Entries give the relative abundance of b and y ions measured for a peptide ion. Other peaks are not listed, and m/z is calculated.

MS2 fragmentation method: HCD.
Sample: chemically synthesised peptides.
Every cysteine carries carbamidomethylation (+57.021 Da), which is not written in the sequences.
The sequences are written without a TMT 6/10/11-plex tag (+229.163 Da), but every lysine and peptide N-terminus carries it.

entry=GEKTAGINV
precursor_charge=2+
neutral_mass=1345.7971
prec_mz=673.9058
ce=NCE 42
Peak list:
118.086:2 = y1
232.129:9 = y2
287.192:6 = b1
416.234:15 = b2
437.774:19 = b4++
473.292:28 = b5++
501.803:100 = b6++
558.345:23 = b7++
615.366:27 = b8++
874.540:4 = b4
931.577:10 = y7
945.577:5 = b5
1002.598:12 = b6
$$$$

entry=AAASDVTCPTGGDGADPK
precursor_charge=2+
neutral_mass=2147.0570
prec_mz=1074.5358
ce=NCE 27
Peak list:
301.207:2 = b1
372.244:2 = b2
443.282:3 = b3
473.328:100 = y2
530.314:2 = b4
588.355:2 = y3
645.341:10 = b5
716.414:10 = y5
744.409:5 = b6
845.457:4 = b7
945.484:1 = y8
1005.487:7 = b8
1143.584:5 = y10
1203.588:1 = b10
1303.615:1 = y11
1404.663:1 = y12
1432.658:4 = b13
1503.731:1 = y13
1675.743:12 = b16
$$$$

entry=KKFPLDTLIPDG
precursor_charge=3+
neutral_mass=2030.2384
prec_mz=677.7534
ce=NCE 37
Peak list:
191.066:3 = y2
288.119:66 = y3
401.203:2 = y4
472.847:3 = b2++
546.381:12 = b3++
587.428:2 = b1
594.907:1 = b4++
651.449:8 = b5++
708.963:100 = b6++
759.487:67 = b7++
816.029:36 = b8++
872.571:4 = b9++
$$$$

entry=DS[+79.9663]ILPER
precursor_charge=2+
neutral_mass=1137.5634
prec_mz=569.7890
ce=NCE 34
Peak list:
175.119:100 = y1
304.162:4 = y2
345.197:49 = b1
401.214:77 = y3
512.195:13 = b2
514.298:22 = y4
625.280:4 = b3
627.382:25 = y5
738.364:22 = b4
964.459:4 = b6
$$$$